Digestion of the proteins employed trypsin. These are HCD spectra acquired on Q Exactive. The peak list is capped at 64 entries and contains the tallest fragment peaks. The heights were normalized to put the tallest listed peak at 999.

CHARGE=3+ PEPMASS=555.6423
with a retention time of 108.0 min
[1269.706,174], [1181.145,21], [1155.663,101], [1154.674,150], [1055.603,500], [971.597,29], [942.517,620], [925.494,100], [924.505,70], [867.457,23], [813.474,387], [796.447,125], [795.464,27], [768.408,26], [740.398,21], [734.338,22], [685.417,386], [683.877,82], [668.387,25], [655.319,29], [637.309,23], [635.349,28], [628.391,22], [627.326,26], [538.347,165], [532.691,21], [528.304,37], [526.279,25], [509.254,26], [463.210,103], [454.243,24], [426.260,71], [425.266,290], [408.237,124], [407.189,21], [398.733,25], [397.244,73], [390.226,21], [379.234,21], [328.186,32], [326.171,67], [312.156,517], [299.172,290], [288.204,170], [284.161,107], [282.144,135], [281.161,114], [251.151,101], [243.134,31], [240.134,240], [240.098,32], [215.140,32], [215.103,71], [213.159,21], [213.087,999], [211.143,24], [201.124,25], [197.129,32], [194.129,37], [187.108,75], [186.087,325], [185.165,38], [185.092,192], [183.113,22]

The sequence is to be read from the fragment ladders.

Neutral precursor mass: 1663.905 Da, from m/z 555.6423 at charge 3+.

The y ladder begins at 19.018 (water plus a proton) and is read from the C-terminus:
y2 288.204: +269.186 = a gap that fits L/I + R (order open)
y3 425.266: +137.062 = H
y4 538.347: +113.081 = L/I
y5 685.417: +147.070 = F
y6 813.474: +128.057 = Q
y7 942.517: +129.043 = E
y8 1055.603: +113.086 = L/I
y9 1154.674: +99.071 = V
y10 1269.706: +115.032 = D
Subtract the last y ion from the whole peptide (MH+): 395.21 = unidentified residues

b series | from N-terminus | start H+ (1.007):
b2 186.087: +185.080 = a gap that fits A + N, or G + Q (order open)
b3 299.172: +113.085 = L/I

Between the cleavages of b 299.172 and y 1269.706, by the precursor mass: 97.04 = P

Partial sequence: <185.080>LPDVLEQFLH<269.186>. L stands for leucine or isoleucine, which have the same mass.

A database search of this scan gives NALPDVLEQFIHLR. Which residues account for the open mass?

185.080 Da is NA, whose residues add up to 185.080.
269.186 Da is LR, whose residues add up to 269.185.
Peptide mass: 1663.905 Da (calculated).

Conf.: almost certain, 99%
Peak labels:
- 185.092: internal-PD-CO
- 185.165: internal-VL-CO
- 186.087: b2
- 187.108: internal-DV-CO
- 211.143: internal-LP
- 213.087: internal-PD
- 213.159: internal-VL
- 215.103: internal-DV
- 215.140: internal-LE-CO
- 243.134: internal-LE
- 251.151: internal-IH
- 281.161: b3-H2O
- 282.144: b3-NH3
- 288.204: y2
- 299.172: b3
- 312.156: internal-PDV
- 326.171: internal-LPD
- 328.186: internal-DVL
- 408.237: y3-NH3
- 425.266: y3
- 526.279: internal-QFIH
- 528.304: y8++
- 538.347: y4
- 635.349: y10++
- 668.387: y5-NH3
- 683.877: y11++
- 685.417: y5
- 796.447: y6-NH3
- 813.474: y6
- 924.505: y7-H2O
- 925.494: y7-NH3
- 942.517: y7
- 1055.603: y8
- 1154.674: y9
- 1269.706: y10